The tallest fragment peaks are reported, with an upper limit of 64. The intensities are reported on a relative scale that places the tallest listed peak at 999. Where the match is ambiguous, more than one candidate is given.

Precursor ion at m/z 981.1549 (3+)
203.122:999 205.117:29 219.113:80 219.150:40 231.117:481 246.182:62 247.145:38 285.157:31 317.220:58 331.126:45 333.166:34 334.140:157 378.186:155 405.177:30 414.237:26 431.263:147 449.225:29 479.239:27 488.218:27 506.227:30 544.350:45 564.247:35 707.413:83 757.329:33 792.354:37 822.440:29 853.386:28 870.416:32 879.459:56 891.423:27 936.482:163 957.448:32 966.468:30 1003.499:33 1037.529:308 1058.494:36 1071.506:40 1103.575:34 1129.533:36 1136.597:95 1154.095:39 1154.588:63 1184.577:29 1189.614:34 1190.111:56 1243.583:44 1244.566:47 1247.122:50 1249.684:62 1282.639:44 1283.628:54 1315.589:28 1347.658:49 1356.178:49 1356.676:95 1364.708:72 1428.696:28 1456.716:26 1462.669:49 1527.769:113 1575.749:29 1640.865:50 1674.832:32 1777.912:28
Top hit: MVFADATSINNHLYDLVTGGDYINAVK (high)
Mods: none | Theoretical neutral mass: 2940.4328 Da | Mass error: +3.4 ppm | Share of listed intensity explained: 83% | Precursor neutral mass: 2940.443 Da
Fragment matches:
203.12,a2
231.12,b2
1037.53,y10
936.48,y9
334.14,internal FAD
378.19,b3
431.26,y4
1527.77,y14
1356.68,y25²⁺ isotope
1136.60,y11
707.41,y6
219.11,internal FA
1364.71,y13
1154.59,y21²⁺ isotope
1249.68,y12
246.18,y2
317.22,y3
1190.11,y22²⁺ isotope
879.46,y8
1640.87,y15
1247.12,y23²⁺
1356.18,y25²⁺
331.13,internal TGGD
544.35,y5
1282.64,y24²⁺
219.15,internal VF-CO
1154.10,y21²⁺
247.15,internal VF
564.25,b5
1103.58,y20²⁺
1189.61,y22²⁺
1003.50,b18²⁺
285.16,internal NAV
405.18,internal FADA
506.23,internal DYIN
822.44,y7
449.23,b4
1777.91,y16
479.24,internal INNH
414.24,y4-NH3

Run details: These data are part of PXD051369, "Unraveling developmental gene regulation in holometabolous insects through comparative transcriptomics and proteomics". Organism: Bombyx mori. The digesting enzyme was trypsin. Data were collected with HCD fragmentation on Orbitrap Exploris 480.